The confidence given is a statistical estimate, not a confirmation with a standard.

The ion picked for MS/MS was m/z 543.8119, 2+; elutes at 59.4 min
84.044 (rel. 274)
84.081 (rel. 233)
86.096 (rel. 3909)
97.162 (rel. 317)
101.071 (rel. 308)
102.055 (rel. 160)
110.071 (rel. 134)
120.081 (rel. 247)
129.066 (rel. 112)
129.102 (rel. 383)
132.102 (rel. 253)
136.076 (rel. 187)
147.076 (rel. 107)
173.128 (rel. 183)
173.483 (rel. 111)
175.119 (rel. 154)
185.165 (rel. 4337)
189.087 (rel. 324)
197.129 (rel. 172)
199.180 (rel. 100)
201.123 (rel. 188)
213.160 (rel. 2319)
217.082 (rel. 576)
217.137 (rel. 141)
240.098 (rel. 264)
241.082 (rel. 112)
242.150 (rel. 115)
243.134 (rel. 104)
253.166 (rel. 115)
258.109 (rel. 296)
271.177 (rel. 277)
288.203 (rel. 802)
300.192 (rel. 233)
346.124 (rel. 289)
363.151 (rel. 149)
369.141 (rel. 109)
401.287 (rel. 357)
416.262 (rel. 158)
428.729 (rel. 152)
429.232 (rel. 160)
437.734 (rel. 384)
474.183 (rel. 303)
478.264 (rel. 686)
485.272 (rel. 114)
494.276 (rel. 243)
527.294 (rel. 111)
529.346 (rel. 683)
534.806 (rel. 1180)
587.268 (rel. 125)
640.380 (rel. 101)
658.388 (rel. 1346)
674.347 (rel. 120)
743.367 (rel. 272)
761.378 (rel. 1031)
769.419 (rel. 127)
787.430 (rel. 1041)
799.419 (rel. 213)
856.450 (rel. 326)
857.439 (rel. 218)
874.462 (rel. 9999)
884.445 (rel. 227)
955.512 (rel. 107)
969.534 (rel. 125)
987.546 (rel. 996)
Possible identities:
1) VLSEEQIRL - 99%
Modifications: none | Calculated monoisotopic mass: 1085.6081 Da | Bonds covered: 8 of 8 | Organism: Homo sapiens | Precursor neutral mass: 1085.609 Da | Order not shown by the fragments: none
Identified fragments: 132.102 -> y1, 288.203 -> y2, 401.287 -> y3, 529.346 -> y4, 658.388 -> y5, 787.430 -> y6, 874.462 -> y7, 437.734 -> y7^2, 987.546 -> y8, 494.276 -> y8^2, 213.160 -> b2, 300.192 -> b3, 429.232 -> b4, 799.419 -> b7, 955.512 -> b8, 478.264 -> b8^2, 271.177 -> y2-17, 640.380 -> y5-18, 769.419 -> y6-18, 856.450 -> y7-18, 857.439 -> y7-17, 428.729 -> y7-18^2, 969.534 -> y8-18, 485.272 -> y8-18^2, 185.165 -> a2, 534.806 -> prec-18^2, 173.128 -> int. LS-28, 189.087 -> int. SE-28, 201.123 -> int. LS, 217.082 -> int. SE, 240.098 -> int. EQ-18, 242.150 -> int. QI, 258.109 -> int. EQ, 346.124 -> int. SEE, 474.183 -> int. SEEQ, 527.294 -> int. EQIR, 84.044 -> imm E-18, 86.096 -> imm L/I, 101.071 -> imm Q, 102.055 -> imm E

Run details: Sample from Homo sapiens. Enzyme field: none; sample not digested. Peptides were fragmented with HCD and the spectra were recorded on Orbitrap Fusion.